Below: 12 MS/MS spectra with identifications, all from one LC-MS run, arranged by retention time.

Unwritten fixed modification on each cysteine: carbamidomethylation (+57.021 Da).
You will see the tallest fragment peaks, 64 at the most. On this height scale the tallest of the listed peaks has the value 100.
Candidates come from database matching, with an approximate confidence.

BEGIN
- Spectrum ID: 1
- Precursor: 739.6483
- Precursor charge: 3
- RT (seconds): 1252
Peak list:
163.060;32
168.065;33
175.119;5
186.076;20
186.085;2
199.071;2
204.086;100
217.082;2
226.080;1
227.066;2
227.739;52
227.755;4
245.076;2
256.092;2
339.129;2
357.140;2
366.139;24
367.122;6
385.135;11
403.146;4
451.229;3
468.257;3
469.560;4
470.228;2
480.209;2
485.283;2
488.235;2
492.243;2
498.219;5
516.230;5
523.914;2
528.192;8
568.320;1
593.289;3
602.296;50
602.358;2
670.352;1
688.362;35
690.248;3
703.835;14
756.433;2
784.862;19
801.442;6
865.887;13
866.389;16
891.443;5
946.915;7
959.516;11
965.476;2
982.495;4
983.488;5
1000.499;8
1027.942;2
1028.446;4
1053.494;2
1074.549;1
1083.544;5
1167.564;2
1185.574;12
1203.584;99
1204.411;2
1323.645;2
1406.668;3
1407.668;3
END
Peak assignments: 175.119 -> y1 +R, 485.283 -> y4 +PVN, 756.433 -> y7 +GTL, 245.076 -> b2 +ED, 403.146 -> b4 +GT, 516.230 -> b5 +L, 468.257 -> y4-NH3, 227.066 -> b2-H2O, 385.135 -> b4-H2O, 498.219 -> b5-H2O, 217.082 -> a2, 488.235 -> a5, 168.065 -> oxonium HexNAc-2H2O, 186.076 -> oxonium HexNAc-H2O, 204.086 -> oxonium HexNAc, 366.139 -> oxonium HexHexNAc, 469.560 -> Y2+++, 528.192 -> oxonium Hex2HexNAc, 602.296 -> Y1++, 703.835 -> Y2++, 784.862 -> Y3++, 865.887 -> Y4++, 946.915 -> Y5++, 1000.499 -> Y0, 1203.584 -> Y1, 1406.668 -> Y2, 866.389 -> Y4++ 13C, 1407.668 -> Y2 13C
Best match: EDGTLPVN[Glycan:HexNAc2Hex5]R, very likely
Share of listed intensity explained: 67%
Bond coverage: 4 of 8

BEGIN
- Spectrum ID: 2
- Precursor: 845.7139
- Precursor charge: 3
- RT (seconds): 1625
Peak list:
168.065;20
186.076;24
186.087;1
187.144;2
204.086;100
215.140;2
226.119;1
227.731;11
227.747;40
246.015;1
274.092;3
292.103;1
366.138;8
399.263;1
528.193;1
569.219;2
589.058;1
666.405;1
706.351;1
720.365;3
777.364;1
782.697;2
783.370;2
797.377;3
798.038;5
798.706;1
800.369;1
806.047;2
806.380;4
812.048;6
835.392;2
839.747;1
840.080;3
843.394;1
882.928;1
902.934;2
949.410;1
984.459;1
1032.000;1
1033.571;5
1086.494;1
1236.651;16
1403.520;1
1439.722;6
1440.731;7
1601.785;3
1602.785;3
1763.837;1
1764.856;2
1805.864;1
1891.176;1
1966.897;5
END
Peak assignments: 706.351 -> y6, 215.140 -> b2 +TI, 399.263 -> b4 +IA, 187.144 -> a2, 168.065 -> oxonium HexNAc-2H2O, 186.076 -> oxonium HexNAc-H2O, 204.086 -> oxonium HexNAc, 366.138 -> oxonium HexHexNAc, 528.193 -> oxonium Hex2HexNAc, 720.365 -> Y2++, 1033.571 -> Y0, 1236.651 -> Y1, 1439.722 -> Y2, 1601.785 -> Y3, 1763.837 -> Y4, 186.087 -> int(AN), 1440.731 -> Y2 13C, 1602.785 -> Y3 13C
Best match: TIIANLTCK with an N-glycan of about 1502 Da, composition not settled, very likely

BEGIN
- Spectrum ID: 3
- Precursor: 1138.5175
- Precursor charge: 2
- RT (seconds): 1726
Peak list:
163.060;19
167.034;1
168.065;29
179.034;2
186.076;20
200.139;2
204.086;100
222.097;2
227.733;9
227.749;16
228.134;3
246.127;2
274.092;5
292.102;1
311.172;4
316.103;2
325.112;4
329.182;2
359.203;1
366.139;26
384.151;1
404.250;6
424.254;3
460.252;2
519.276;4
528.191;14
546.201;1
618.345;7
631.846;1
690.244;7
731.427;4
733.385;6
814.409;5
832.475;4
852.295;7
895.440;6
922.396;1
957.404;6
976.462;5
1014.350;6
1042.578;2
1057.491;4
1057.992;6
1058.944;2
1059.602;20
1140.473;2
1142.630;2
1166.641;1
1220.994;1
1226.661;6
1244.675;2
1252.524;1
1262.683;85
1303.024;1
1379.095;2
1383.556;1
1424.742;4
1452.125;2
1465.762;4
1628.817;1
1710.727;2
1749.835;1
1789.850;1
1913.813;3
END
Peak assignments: 404.250 -> y4, 519.276 -> y5 +D, 618.345 -> y6 +V, 731.427 -> y7 +I, 832.475 -> y8 +T, 228.134 -> b2 +NL, 329.182 -> b3 +T, 311.172 -> b3-H2O, 424.254 -> b4-H2O, 200.139 -> a2, 168.065 -> oxonium HexNAc-2H2O, 186.076 -> oxonium HexNAc-H2O, 204.086 -> oxonium HexNAc, 366.139 -> oxonium HexHexNAc, 528.191 -> oxonium Hex2HexNAc, 631.846 -> Y1++, 733.385 -> Y2++, 814.409 -> Y3++, 895.440 -> Y4++, 976.462 -> Y5++, 1059.602 -> Y0, 1262.683 -> Y1, 1465.762 -> Y2
Best match: NLTIVDSGLK carrying about 1216 Da of N-glycan of unsettled composition, very likely

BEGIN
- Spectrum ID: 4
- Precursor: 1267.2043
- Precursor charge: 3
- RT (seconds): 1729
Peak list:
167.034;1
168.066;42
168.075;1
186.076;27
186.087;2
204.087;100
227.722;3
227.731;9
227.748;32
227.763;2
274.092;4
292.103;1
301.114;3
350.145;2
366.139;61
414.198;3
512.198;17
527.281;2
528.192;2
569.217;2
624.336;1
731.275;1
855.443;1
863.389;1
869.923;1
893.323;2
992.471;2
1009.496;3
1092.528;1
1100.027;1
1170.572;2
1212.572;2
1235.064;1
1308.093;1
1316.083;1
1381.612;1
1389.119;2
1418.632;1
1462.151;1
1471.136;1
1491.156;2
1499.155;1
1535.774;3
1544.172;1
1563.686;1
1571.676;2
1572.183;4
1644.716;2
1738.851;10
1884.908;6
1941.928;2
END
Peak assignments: 1009.496 -> y9, 301.114 -> b3 +DGQ, 414.198 -> b4 +L, 527.281 -> b5 +L, 624.336 -> b6 +P, 992.471 -> y9-NH3, 168.066 -> oxonium HexNAc-2H2O, 186.076 -> oxonium HexNAc-H2O, 204.087 -> oxonium HexNAc, 274.092 -> oxonium NeuAc-H2O, 292.103 -> oxonium NeuAc, 366.139 -> oxonium HexHexNAc, 512.198 -> oxonium HexHexNAcFuc, 528.192 -> oxonium Hex2HexNAc, 869.923 -> Y1++, 1535.774 -> Y0, 1738.851 -> Y1, 1884.908 -> Y1+Fuc, 1941.928 -> Y2, 186.087 -> int(GQ)
Best match: DGQLLPSSN[Glycan:HexNAc5Hex5Fuc1NeuAc1]YSNIK isolated at M+1, very likely
Share of listed intensity explained: 77%
Bond coverage: 4 of 13

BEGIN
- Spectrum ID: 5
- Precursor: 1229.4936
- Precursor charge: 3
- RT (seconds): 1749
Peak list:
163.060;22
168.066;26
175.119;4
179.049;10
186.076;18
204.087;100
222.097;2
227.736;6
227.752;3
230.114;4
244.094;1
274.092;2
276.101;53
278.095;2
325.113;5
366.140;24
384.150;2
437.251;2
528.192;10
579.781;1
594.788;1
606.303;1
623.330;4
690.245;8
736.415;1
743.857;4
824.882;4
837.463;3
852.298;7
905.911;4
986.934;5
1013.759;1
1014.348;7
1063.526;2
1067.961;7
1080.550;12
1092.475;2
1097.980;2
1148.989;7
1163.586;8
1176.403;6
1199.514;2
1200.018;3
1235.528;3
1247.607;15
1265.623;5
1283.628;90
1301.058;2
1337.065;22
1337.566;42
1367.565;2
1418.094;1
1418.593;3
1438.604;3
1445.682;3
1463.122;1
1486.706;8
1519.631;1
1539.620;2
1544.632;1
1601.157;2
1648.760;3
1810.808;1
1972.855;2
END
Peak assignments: 175.119 -> y1 +R, 437.251 -> y3 +YV, 623.330 -> y4 +W, 736.415 -> y5 +I, 837.463 -> y6 +T, 244.094 -> b2 +NE, 606.303 -> y4-NH3, 168.066 -> oxonium HexNAc-2H2O, 186.076 -> oxonium HexNAc-H2O, 204.087 -> oxonium HexNAc, 366.140 -> oxonium HexHexNAc, 528.192 -> oxonium Hex2HexNAc, 743.857 -> Y2++, 824.882 -> Y3++, 905.911 -> Y4++, 986.934 -> Y5++, 1080.550 -> Y0, 1283.628 -> Y1, 1486.706 -> Y2, 1648.760 -> Y3, 1810.808 -> Y4, 1972.855 -> Y5
Best match: NETIWYVR, glycosylated (about 2604 Da of glycan, composition uncertain), taking the precursor as the M+2 isotope peak, very likely

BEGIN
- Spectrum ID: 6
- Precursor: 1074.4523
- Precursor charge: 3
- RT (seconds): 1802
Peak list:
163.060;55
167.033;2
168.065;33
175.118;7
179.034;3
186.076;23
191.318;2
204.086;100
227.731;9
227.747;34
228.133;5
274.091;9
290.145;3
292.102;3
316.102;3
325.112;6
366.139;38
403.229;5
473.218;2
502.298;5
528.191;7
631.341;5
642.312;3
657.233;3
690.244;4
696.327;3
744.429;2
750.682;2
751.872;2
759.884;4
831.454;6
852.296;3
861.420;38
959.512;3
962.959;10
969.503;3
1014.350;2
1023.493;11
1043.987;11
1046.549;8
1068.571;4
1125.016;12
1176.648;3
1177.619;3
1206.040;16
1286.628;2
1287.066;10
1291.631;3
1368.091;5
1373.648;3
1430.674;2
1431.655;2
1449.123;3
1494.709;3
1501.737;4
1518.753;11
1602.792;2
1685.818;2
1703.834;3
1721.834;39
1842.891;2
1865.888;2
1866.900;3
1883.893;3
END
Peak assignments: 175.118 -> y1 +R, 290.145 -> y2 +D, 403.229 -> y3 +L, 502.298 -> y4 +V, 631.341 -> y5 +E, 744.429 -> y6 +I, 831.454 -> y7 +S, 959.512 -> y8 +Q, 1046.549 -> y9 +S, 1291.631 -> y11 +NM, 228.133 -> b2 +VQ, 473.218 -> b4 +NM, 168.065 -> oxonium HexNAc-2H2O, 186.076 -> oxonium HexNAc-H2O, 204.086 -> oxonium HexNAc, 366.139 -> oxonium HexHexNAc, 528.191 -> oxonium Hex2HexNAc, 642.312 -> Y2+++, 696.327 -> Y3+++, 759.884 -> Y0++, 861.420 -> Y1++, 962.959 -> Y2++, 1043.987 -> Y3++, 1125.016 -> Y4++, 1206.040 -> Y5++, 1518.753 -> Y0, 1721.834 -> Y1
Best match: VQNMSQSIEVLDR plus an N-glycan near 1703 Da; its composition is open, very likely

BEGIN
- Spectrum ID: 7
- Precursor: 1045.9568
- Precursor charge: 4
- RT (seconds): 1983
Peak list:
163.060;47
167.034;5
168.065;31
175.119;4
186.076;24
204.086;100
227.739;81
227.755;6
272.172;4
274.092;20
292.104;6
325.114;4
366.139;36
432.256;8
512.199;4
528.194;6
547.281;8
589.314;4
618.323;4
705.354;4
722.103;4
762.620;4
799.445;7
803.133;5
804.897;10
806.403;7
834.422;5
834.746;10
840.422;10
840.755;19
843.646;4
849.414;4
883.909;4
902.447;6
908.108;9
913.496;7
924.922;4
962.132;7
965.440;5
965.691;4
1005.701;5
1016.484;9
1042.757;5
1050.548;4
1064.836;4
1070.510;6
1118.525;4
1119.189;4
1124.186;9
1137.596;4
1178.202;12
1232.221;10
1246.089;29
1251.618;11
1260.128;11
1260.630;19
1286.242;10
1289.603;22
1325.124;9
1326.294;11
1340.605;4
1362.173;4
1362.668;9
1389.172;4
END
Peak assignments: 175.119 -> y1 +R, 272.172 -> y2 +P, 589.314 -> y5 +SMV, 799.445 -> y7 +PI, 913.496 -> y8 +N, 1050.548 -> y9 +H, 1137.596 -> y10 +S, 168.065 -> oxonium HexNAc-2H2O, 186.076 -> oxonium HexNAc-H2O, 204.086 -> oxonium HexNAc, 366.139 -> oxonium HexHexNAc, 528.194 -> oxonium Hex2HexNAc, 840.422 -> Y1+++, 908.108 -> Y2+++, 962.132 -> Y3+++, 1260.128 -> Y1++, 840.755 -> Y1+++ 13C, 1260.630 -> Y1++ 13C
Best match: QQAHLTCLNLSHNPISMVPR with an N-glycan of about 1865 Da, composition not settled, very likely

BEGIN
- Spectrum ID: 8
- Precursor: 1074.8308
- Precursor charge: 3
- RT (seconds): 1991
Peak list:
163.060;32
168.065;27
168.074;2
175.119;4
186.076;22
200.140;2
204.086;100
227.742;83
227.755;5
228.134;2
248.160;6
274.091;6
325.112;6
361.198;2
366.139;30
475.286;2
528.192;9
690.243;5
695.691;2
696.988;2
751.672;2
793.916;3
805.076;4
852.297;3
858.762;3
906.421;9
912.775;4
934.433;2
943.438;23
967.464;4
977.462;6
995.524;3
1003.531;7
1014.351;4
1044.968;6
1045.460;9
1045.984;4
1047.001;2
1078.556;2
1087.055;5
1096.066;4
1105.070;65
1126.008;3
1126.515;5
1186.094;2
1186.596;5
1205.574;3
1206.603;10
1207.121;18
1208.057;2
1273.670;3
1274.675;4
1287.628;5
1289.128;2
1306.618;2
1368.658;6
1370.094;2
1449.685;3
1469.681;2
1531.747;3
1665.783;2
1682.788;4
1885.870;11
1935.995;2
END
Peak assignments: 248.160 -> y2 +TK, 475.286 -> y4 +NL, 228.134 -> b2 +NL, 1206.603 -> y10-H2O, 200.140 -> a2, 168.065 -> oxonium HexNAc-2H2O, 186.076 -> oxonium HexNAc-H2O, 204.086 -> oxonium HexNAc, 366.139 -> oxonium HexHexNAc, 528.192 -> oxonium Hex2HexNAc, 858.762 -> Y3+++, 912.775 -> Y4+++, 1003.531 -> Y0++, 1105.070 -> Y1++, 1287.628 -> Y3++, 1368.658 -> Y4++, 1449.685 -> Y5++
Best match: NLTRPSLTQYELDNLTK, glycosylated (about 1216 Da of glycan, composition uncertain), very likely

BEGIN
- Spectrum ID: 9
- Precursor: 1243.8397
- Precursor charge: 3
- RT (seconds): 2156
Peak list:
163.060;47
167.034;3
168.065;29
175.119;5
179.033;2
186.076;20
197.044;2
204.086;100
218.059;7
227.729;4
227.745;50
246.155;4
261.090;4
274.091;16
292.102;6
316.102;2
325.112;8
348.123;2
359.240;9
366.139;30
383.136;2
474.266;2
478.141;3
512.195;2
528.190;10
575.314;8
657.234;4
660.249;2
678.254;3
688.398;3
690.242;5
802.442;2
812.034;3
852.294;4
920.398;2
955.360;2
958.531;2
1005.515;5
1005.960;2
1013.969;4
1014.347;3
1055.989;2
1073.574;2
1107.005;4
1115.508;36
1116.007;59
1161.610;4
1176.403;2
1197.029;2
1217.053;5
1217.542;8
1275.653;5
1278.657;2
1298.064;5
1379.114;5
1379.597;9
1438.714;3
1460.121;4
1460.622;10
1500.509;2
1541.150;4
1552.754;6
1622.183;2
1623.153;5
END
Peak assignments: 175.119 -> y1 +R, 246.155 -> y2 +A, 359.240 -> y3 +L, 474.266 -> y4 +D, 575.314 -> y5 +T, 688.398 -> y6 +I, 802.442 -> y7 +N, 958.531 -> y9 +GV, 218.059 -> b2 +GC, 478.141 -> b4 +ME, 678.254 -> b6 +SI, 955.360 -> b8 +NY, 660.249 -> b6-H2O, 168.065 -> oxonium HexNAc-2H2O, 186.076 -> oxonium HexNAc-H2O, 204.086 -> oxonium HexNAc, 366.139 -> oxonium HexHexNAc, 528.190 -> oxonium Hex2HexNAc, 1013.969 -> Y0++, 1115.508 -> Y1++, 1217.053 -> Y2++, 1298.064 -> Y3++, 1460.121 -> Y5++, 261.090 -> int(ME), 348.123 -> int(MES), 1116.007 -> Y1++ 13C, 1460.622 -> Y5++ 13C
Best match: GCMESINYNGVNITDLAR, glycosylated (about 1703 Da of glycan, composition uncertain), very likely

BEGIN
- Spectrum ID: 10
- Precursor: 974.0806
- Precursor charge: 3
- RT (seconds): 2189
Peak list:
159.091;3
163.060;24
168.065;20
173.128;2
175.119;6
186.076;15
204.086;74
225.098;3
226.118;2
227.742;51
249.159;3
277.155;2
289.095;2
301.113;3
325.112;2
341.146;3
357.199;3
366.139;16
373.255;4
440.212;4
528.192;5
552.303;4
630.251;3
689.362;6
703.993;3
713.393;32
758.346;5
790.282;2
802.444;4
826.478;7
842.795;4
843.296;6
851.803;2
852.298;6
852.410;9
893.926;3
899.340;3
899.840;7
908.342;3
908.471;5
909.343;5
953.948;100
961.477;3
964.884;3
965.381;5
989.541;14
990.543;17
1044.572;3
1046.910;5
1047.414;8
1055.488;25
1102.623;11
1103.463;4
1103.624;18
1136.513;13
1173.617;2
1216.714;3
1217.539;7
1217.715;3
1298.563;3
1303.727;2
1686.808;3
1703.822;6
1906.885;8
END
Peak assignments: 552.303 -> y4, 689.362 -> y5 +H, 802.444 -> y6 +L, 1044.572 -> y8 +EI, 1173.617 -> y9 +E, 301.113 -> b3 +DNA, 1298.563 -> b11-NH3, 168.065 -> oxonium HexNAc-2H2O, 186.076 -> oxonium HexNAc-H2O, 204.086 -> oxonium HexNAc, 366.139 -> oxonium HexHexNAc, 528.192 -> oxonium Hex2HexNAc, 703.993 -> Y2+++, 852.410 -> Y0++, 953.948 -> Y1++, 1055.488 -> Y2++, 1136.513 -> Y3++, 1217.539 -> Y4++, 1703.822 -> Y0, 1906.885 -> Y1, 249.159 -> int(YL-CO), 277.155 -> int(YL)
Best match: DN[Glycan:HexNAc2Hex5]ATEEEILHYLEK, very likely
Share of listed intensity explained: 52%
Bond coverage: 6 of 13

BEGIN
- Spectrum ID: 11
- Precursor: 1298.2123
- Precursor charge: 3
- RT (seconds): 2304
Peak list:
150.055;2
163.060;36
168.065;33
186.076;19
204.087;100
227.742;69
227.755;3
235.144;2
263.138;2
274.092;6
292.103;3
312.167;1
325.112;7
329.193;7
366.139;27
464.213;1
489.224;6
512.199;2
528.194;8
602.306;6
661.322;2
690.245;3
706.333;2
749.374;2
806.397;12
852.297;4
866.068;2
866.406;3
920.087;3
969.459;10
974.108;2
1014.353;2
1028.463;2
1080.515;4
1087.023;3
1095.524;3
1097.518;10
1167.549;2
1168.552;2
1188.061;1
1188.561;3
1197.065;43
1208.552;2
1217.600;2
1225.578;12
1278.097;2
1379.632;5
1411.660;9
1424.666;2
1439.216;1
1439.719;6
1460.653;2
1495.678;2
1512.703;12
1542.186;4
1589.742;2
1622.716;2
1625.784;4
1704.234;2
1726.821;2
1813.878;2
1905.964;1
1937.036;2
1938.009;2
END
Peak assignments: 329.193 -> y3 +GPR, 489.224 -> y4 +C, 602.306 -> y5 +L, 749.374 -> y6 +F, 806.397 -> y7 +G, 969.459 -> y8 +Y, 1097.518 -> y9 +Q, 1225.578 -> y10 +Q, 1411.660 -> y11 +W, 706.333 -> y11++, 1512.703 -> y12 +T, 1625.784 -> y13 +L, 1726.821 -> y14 +T, 1813.878 -> y15 +S, 263.138 -> b2 +VY, 464.213 -> b4 +NS, 312.167 -> y3-NH3, 1208.552 -> y10-NH3, 1495.678 -> y12-NH3, 661.322 -> b6-NH3, 235.144 -> a2, 168.065 -> oxonium HexNAc-2H2O, 186.076 -> oxonium HexNAc-H2O, 204.087 -> oxonium HexNAc, 366.139 -> oxonium HexHexNAc, 528.194 -> oxonium Hex2HexNAc, 866.068 -> Y2+++, 920.087 -> Y3+++, 974.108 -> Y4+++, 1095.524 -> Y0++, 1197.065 -> Y1++, 1379.632 -> Y3++, 1460.653 -> Y4++, 866.406 -> Y2+++ 13C
Best match: VYNSTLTWQQYGFLCGPR carrying about 1703 Da of N-glycan of unsettled composition, very likely

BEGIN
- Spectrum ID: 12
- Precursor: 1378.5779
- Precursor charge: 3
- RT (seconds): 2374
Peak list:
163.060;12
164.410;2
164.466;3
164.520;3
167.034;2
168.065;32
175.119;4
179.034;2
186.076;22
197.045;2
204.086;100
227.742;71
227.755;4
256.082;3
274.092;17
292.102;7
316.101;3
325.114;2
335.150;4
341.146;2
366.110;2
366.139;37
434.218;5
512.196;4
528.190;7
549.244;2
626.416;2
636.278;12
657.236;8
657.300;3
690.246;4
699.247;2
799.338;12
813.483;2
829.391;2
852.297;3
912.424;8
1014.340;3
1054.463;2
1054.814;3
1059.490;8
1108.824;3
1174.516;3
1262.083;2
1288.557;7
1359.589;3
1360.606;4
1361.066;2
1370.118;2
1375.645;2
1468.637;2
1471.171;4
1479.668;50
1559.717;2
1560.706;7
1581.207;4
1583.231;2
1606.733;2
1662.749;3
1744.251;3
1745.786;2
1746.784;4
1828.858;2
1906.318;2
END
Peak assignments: 175.119 -> y1 +R, 335.150 -> y2 +C, 434.218 -> y3 +V, 549.244 -> y4 +D, 636.278 -> y5 +S, 799.338 -> y6 +Y, 912.424 -> y7 +L, 1059.490 -> y8 +F, 1174.516 -> y9 +D, 1288.557 -> y10 +N, 1359.589 -> y11 +A, 1559.717 -> y13 +SL, 1745.786 -> y15 +GE, 168.065 -> oxonium HexNAc-2H2O, 186.076 -> oxonium HexNAc-H2O, 204.086 -> oxonium HexNAc, 366.139 -> oxonium HexHexNAc, 528.190 -> oxonium Hex2HexNAc, 1479.668 -> Y1++, 1581.207 -> Y2++, 341.146 -> int(PNE), 1746.784 -> y15 13C
Best match: LPNETAGPETGESLANDFLYSDVCR with an N-glycan of about 1378 Da, composition not settled, very likely

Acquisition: The enzyme used for digestion was trypsin. Fragmentation was carried out by HCD.